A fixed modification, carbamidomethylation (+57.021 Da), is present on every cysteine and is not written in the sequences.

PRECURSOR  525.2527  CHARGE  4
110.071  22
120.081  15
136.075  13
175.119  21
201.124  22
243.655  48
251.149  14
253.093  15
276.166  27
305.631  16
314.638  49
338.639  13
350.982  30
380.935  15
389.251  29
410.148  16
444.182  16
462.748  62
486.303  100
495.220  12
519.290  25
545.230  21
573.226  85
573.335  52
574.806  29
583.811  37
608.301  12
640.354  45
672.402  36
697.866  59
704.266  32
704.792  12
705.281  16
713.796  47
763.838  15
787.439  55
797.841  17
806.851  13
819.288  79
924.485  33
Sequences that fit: {"N[Deamidated]GRDEMDIELHDVSPITR": "99%"}
Modified residues: deamidation on N1 | Share of listed intensity explained: 80% | Backbone bonds with an ion: 13 of 17 | Source protein: Transient receptor potential cation channel subfamily M member 8 (TRPM8, Q7Z2W7) | Position in protein: 541-558 | Measured neutral mass: 2096.982 Da
Assignments: 110.071 Imm-H, 175.119 y(1), 243.655 y(4)^2, 251.149 internal-LH, 253.093 internal-HD, 276.166 y(2), 389.251 y(3), 410.148 b(7)^2, 444.182 b(4), 462.748 y(8)^2, 486.303 y(4), 495.220 internal-ELHD, 519.290 y(9)^2, 545.230 a(5), 573.226 b(5), 573.335 y(5), 574.806 y(10)-18^2, 583.811 y(10)^2, 640.354 y(11)^2, 672.402 y(6), 697.866 y(12)^2, 704.266 b(6), 704.792 b(12)-18^2, 705.281 b(12)-17^2, 713.796 b(12)^2, 797.841 b(14)-18^2, 806.851 b(14)^2, 819.288 b(7), 924.485 y(8)

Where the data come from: The sample analysed here came from Homo sapiens. The protease used was trypsin. The fragments were produced by HCD.